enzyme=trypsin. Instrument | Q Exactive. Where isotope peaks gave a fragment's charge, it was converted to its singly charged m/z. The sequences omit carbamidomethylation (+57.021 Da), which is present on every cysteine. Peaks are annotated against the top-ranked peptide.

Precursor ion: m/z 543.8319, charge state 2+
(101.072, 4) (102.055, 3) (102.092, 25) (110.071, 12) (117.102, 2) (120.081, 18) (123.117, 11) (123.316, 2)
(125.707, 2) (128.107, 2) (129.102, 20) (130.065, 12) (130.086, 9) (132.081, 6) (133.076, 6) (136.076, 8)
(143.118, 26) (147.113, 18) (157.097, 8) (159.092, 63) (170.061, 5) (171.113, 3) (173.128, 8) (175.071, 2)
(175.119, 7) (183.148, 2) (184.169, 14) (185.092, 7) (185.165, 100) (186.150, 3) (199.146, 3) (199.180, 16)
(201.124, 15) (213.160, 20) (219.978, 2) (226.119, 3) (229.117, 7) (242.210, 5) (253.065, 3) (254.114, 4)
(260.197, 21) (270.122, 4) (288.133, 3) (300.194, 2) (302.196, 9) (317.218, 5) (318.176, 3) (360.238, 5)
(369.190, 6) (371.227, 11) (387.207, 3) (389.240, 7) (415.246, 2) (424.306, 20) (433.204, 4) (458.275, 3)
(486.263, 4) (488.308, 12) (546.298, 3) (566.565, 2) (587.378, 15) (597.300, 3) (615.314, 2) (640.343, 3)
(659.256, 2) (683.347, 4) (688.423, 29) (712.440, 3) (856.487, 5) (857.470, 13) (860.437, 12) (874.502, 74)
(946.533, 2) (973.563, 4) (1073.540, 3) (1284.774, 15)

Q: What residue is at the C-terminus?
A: Residue: lysine (K).

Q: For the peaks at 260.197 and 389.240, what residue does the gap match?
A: That is a gap of 129.043, so it matches glutamate (E) (residue mass 129.043).

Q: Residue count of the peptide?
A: Peptide length = 9 residues.

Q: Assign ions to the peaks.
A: 147.113 is y1; 260.197 is y2; 389.240 is y3; 488.308 is y4; 587.378 is y5; 688.423 is y6; 874.502 is y7; 973.563 is y8; 213.160 is b2; 129.102 is y1-H2O; 130.086 is y1-NH3; 371.227 is y3-H2O; 856.487 is y7-H2O; 857.470 is y7-NH3; 185.165 is a2; 173.128 is internal-TV-CO; 199.146 is internal-VV; 201.124 is internal-TV; 229.117 is internal-VE; 270.122 is internal-WT-H2O; 288.133 is internal-WT; 300.194 is internal-TVV; 102.055 is immonium E; 159.092 is immonium W

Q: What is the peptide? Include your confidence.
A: LVWTVVELK
Probability correct: 99%